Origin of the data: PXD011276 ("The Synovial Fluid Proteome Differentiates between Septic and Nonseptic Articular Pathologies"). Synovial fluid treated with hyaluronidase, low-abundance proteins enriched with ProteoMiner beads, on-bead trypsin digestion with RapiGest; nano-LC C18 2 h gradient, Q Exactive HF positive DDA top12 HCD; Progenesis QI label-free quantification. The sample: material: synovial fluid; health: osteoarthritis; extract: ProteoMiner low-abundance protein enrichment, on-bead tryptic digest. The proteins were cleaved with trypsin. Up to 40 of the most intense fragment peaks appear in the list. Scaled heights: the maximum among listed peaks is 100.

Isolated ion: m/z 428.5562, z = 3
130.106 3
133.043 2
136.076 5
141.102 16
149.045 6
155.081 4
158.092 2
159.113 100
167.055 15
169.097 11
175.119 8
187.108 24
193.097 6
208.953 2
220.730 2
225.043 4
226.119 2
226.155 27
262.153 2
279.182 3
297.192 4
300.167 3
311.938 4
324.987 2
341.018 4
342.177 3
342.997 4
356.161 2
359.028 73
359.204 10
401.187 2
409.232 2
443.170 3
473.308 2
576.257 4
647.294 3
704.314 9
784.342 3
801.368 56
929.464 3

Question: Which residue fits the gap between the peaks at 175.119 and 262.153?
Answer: The gap comes to 87.034. The residue that fits is serine (S), residue mass 87.032.

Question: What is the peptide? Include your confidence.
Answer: SVAPKPGAGC(+57.02)PSR (confidence 99%)

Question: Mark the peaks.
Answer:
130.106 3 ?
133.043 2 imm(C(cam))
136.076 5 ?
141.102 16 ?
149.045 6 ?
155.081 4 int PG
158.092 2 y1-NH3+
159.113 100 a2+
167.055 15 ?
169.097 11 b2-H2O+
175.119 8 y1+
187.108 24 b2+
193.097 6 ?
208.953 2 ?
220.730 2 ?
225.043 4 ?
226.119 2 int PGA
226.155 27 int PK
262.153 2 y2+
279.182 3 ?
297.192 4 int APK
300.167 3 ?
311.938 4 ?
324.987 2 ?
341.018 4 ?
342.177 3 y3-NH3+
342.997 4 ?
356.161 2 ?
359.028 73 ?
359.204 10 y3+
401.187 2 y8++
409.232 2 ?
443.170 3 int PGAGC(+57.02)
473.308 2 ?
576.257 4 y5+
647.294 3 y6+
704.314 9 y7+
784.342 3 y8-NH3+
801.368 56 y8+
929.464 3 y9+

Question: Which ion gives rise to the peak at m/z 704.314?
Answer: The ion at m/z 704.314 is y7+, corresponding to the last 7 residues (GAGCPSR), charge 1+.

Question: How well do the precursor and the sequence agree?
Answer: Error in ppm: +1.2 (calculated m/z 428.5557).

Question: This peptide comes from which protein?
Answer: Lactoperoxidase (PXDN, A0A9L0TF86), residues 78 to 90.